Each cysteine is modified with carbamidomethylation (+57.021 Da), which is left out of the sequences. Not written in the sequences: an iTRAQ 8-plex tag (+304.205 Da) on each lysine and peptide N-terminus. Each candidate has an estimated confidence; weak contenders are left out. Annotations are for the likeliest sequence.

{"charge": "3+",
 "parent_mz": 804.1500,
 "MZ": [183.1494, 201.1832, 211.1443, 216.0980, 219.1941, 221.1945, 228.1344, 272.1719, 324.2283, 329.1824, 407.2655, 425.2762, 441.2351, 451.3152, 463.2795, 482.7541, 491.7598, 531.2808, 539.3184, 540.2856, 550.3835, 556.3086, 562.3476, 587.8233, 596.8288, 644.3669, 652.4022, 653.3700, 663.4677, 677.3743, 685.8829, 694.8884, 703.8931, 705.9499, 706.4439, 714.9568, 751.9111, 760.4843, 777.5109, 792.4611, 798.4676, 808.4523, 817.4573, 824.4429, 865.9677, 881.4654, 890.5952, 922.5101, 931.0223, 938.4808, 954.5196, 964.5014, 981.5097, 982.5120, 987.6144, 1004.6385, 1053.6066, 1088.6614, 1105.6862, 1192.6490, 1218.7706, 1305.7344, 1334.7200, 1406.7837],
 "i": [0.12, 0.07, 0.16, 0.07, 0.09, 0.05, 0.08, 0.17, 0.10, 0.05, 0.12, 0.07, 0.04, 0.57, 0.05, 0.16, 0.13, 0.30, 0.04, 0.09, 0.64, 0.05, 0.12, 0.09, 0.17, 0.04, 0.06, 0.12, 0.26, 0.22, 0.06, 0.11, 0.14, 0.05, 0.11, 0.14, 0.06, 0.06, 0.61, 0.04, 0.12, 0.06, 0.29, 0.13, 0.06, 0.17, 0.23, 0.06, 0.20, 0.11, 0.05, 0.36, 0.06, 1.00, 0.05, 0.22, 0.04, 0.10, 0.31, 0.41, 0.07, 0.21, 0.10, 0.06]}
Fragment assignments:
y1+ +K 451.3152
y2+ +V 550.3835
y3+ +L 663.4677
y4+ +N 777.5109
y5+ +L 890.5952
y6+ +N 1004.6385
y7+ +T 1105.6862
y8+ +L 1218.7706
y10++ +PL 714.9568
b2+ +SA 463.2795
b3+ +V 562.3476
b4+ +D 677.3743
b5+ +F 824.4429
b6+ +G 881.4654
b7+ +T 982.5120
b9+ +PL 1192.6490
b10+ +L 1305.7344
b11+ +T 1406.7837
y4-NH3+ 760.4843
y6-NH3+ 987.6144
y7-NH3+ 1088.6614
y10-H2O++ 705.9499
y10-NH3++ 706.4439
b7-H2O+ 964.5014
a7+ 954.5196
prec-NH3+++ 798.4676
int. PL-CO 183.1494
int. PL 211.1443
int. TN 216.0980
int. NL 228.1344
int. PLL 324.2283
int. LTN 329.1824
int. TPLL 425.2762
int. PLLTN 539.3184
int. PLLTNL 652.4022
Ranking:
1. SAVDFGTPLLTNLNLVK, confident
Mods: only the fixed ones
Precursor error: +7.8 ppm
Measured neutral mass: 2409.428 Da
Stretches of unproven order: S1-A2, P8-L9

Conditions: This sample is of Phaeodactylum tricornutum origin. Experimental condition: material: cells; fraction: fraction 2. Acquisition instrument: LTQ Orbitrap Velos.